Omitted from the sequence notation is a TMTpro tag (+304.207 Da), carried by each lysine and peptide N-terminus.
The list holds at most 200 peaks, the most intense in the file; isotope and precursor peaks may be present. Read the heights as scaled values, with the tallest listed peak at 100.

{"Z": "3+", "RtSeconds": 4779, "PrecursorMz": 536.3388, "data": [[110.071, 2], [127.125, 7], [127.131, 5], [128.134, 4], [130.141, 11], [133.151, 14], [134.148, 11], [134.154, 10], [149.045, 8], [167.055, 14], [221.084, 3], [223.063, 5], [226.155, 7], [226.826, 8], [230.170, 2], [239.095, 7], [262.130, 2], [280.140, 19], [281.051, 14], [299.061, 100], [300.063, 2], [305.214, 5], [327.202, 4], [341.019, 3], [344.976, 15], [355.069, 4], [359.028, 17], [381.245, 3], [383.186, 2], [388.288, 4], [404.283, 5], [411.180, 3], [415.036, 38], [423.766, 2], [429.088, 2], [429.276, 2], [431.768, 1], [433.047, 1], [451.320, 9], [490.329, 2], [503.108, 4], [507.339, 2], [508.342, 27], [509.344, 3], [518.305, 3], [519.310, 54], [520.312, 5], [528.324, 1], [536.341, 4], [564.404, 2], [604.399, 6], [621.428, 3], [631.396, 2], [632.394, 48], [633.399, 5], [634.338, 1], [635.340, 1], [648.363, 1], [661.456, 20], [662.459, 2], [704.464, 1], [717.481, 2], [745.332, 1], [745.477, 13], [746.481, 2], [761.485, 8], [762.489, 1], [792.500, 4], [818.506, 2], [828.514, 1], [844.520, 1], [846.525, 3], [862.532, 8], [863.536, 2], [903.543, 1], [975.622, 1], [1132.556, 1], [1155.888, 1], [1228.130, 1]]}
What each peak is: y1 +K (451.32), y2 +G (508.34), y3 +L (621.43), y4 +T[Dehydrated] (704.46), y5 +G (761.49), y5²⁺ (381.25), y6 +T (862.53), y6²⁺ (431.77), y7 +I (975.62), b1 +V (404.28), b2 +D (519.31), b3 +I (632.39), b4 +I (745.48), b5 +T (846.53), b6 +G (903.54), y2-H2O (490.33), y6-H2O (844.52), b5-H2O (828.51), a3 (604.40), a4 (717.48), p³⁺ (536.34), intact tag (305.21), reporter ion (127.13), reporter ion (127.13), reporter ion (128.13), reporter ion (130.14), reporter ion (133.15), reporter ion (134.15), reporter ion (134.15), y2 M+1 (509.34), b2 M+1 (520.31), b3 M+1 (633.40), b4 M+1 (746.48), y5 M+1 (762.49), y6 M+1 (863.54)
Likeliest peptide: VDIITGT[Dehydrated]LGK
Conf.: 0.90
Next best: n/a
Calculated mass: 1605.9951 Da | Intensity explained: 46%

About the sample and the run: For digestion, trypsin was used. Mass spectrometer used: Orbitrap Fusion Lumos.